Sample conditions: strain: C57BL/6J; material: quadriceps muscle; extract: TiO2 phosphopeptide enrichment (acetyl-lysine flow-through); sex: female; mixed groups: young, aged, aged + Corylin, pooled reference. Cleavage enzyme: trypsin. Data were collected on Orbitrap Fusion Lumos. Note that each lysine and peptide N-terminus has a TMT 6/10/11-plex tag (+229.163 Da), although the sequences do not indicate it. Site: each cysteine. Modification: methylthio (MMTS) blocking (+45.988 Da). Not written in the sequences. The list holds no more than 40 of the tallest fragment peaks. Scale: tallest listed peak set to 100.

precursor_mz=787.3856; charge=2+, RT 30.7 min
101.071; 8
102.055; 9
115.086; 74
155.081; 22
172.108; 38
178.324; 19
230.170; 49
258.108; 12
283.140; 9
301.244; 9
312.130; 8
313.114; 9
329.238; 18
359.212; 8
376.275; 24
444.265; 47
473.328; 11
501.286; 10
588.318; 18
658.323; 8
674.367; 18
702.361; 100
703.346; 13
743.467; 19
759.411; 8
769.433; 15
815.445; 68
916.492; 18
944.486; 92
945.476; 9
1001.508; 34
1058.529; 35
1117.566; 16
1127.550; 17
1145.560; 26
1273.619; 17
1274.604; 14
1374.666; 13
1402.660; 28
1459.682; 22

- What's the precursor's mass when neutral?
  Take the m/z, subtract 1.00728, multiply what remains by 2, and you get 1572.757 Da.

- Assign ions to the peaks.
  m/z 329.238: b1+ +V
m/z 444.265: b2+ +D
m/z 501.286: b3+ +G
m/z 588.318: b4+ +S
m/z 702.361: b5+ +N
m/z 815.445: b6+ +L
m/z 944.486: b7+ +E
m/z 1001.508: b8+ +G
m/z 1058.529: b9+ +G
m/z 1145.560: b10+ +S
m/z 1273.619: b11+ +Q
m/z 155.081: y2-H2O+
m/z 283.140: y3-H2O+
m/z 1127.550: b10-H2O+
m/z 301.244: a1+
m/z 674.367: a5+
m/z 916.492: a7+
m/z 1117.566: a10+
m/z 101.071: imm. Q
m/z 102.055: imm. E
m/z 230.170: cleaved tag

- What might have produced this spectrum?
  VDGSNLEGGSQQGP
Reliability: confident, 99%
Next best: n/a

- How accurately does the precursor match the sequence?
  A theoretical m/z of 787.3864 puts the error at -1.0 ppm.

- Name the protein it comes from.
  Myozenin-2 (Myoz2, Q9JJW5), residues 92 to 105.

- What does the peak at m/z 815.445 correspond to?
  You are looking at b6+ at m/z 815.445, which corresponds to the first 6 residues (VDGSNL), charge 1+.